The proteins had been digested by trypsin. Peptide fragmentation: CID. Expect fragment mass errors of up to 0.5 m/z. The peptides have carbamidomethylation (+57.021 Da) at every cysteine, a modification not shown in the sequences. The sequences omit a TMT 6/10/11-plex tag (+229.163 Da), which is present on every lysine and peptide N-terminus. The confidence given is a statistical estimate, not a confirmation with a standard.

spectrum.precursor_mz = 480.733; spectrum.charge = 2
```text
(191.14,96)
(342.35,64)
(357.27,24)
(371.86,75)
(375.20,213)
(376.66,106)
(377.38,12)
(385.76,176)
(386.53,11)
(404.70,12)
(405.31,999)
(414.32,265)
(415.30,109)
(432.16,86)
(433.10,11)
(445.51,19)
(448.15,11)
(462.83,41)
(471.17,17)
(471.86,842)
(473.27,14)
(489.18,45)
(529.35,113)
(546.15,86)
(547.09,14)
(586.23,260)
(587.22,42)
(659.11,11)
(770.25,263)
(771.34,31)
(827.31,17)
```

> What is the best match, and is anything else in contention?
GGAGGGPSGD, probability 99%

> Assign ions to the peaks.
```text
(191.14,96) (y2)
(342.35,64) (unknown)
(357.27,24) (y4-H2O)
(371.86,75) (unknown)
(375.20,213) (y4)
(376.66,106) (unknown)
(377.38,12) (unknown)
(385.76,176) (unknown)
(386.53,11) (unknown)
(404.70,12) (unknown)
(405.31,999) (unknown)
(414.32,265) (unknown)
(415.30,109) (unknown)
(432.16,86) (y5)
(433.10,11) (y5 M+1)
(445.51,19) (unknown)
(448.15,11) (unknown)
(462.83,41) (unknown)
(471.17,17) (unknown)
(471.86,842) (precursor-H2O++)
(473.27,14) (unknown)
(489.18,45) (y6)
(529.35,113) (b5)
(546.15,86) (y7)
(547.09,14) (y7 M+1)
(586.23,260) (b6)
(587.22,42) (b6 M+1)
(659.11,11) (unknown)
(770.25,263) (b8)
(771.34,31) (b8 M+1)
(827.31,17) (unknown)
```

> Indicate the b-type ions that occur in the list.
b5, b6 and b8.

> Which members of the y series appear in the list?
y2, y4, y5, y6 and y7.